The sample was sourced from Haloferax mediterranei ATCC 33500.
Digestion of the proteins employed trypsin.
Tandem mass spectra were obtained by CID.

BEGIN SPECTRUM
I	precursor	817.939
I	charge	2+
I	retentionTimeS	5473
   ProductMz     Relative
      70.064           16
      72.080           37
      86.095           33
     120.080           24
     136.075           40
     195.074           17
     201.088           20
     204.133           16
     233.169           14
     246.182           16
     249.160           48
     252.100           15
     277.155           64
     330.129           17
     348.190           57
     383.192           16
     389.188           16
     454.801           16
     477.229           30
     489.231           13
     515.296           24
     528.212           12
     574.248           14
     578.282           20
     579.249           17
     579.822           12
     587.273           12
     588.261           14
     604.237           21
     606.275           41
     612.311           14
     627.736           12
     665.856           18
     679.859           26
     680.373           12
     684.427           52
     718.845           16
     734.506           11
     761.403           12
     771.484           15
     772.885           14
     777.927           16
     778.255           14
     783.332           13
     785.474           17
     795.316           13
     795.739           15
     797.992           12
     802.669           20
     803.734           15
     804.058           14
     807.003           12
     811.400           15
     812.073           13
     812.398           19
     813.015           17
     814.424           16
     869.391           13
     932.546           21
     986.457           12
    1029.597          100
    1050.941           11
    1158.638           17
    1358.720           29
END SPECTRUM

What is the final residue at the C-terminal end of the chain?
That is lysine (K).

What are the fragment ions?
y2	246.18
y6	684.43
y7	785.47
y8	932.55
y9	1029.60
y9^2+	515.30
y10	1158.64
y10^2+	579.82
y12	1358.72
y12^2+	679.86
y13^2+	761.40
b2	277.16
b3	348.19
b4	477.23
b5	606.28
b5-18	588.26
a2	249.16
a5	578.28
internal AE	201.09
internal AEE	330.13
imm. P	70.06
imm. V	72.08
imm. L/I	86.10
imm. F	120.08
imm. Y	136.08

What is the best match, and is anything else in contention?
LYAEEPFTPIDLVK, 99%

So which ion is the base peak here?
That peak, m/z 1029.597, is y9: the last 9 residues (PFTPIDLVK), charge 1+.

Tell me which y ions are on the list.
y2, y6, y7, y8, y9, y10, y12 and y13.

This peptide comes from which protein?
Type II secretion system protein (virB11, I3R3D8), residues 272 to 285.